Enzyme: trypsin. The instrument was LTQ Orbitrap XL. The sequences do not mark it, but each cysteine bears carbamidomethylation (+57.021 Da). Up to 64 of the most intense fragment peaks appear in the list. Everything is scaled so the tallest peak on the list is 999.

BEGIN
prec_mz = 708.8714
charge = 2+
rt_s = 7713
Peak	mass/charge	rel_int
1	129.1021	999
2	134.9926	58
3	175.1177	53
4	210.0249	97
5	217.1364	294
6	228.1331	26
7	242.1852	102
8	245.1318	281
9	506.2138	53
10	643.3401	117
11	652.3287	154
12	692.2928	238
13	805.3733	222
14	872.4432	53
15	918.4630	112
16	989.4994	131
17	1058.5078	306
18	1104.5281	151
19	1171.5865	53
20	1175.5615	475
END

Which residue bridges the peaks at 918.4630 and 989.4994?
gap=71.0364; residue=alanine (A); residue mass=71.0371

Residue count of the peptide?
Number of residues: 12.

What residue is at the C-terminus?
Arginine, symbol R.

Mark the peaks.
175.1177 (y1 +R), 506.2138 (y4 +CNG), 692.2928 (y5 +W), 805.3733 (y6 +L), 918.4630 (y7 +L), 989.4994 (y8 +A), 1104.5281 (y9 +D), 1175.5615 (y10 +A), 652.3287 (y11^2 +K), 242.1852 (b2 +IK)

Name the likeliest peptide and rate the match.
IKADALLWCNGR, 99%

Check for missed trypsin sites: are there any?
After K2; 1 in total.

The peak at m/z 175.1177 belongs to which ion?
That peak, m/z 175.1177, is y1: the last residue (R), charge 1+.

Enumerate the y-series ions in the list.
y1, y4, y5, y6, y7, y8, y9, y10 and y11.

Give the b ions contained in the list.
b2.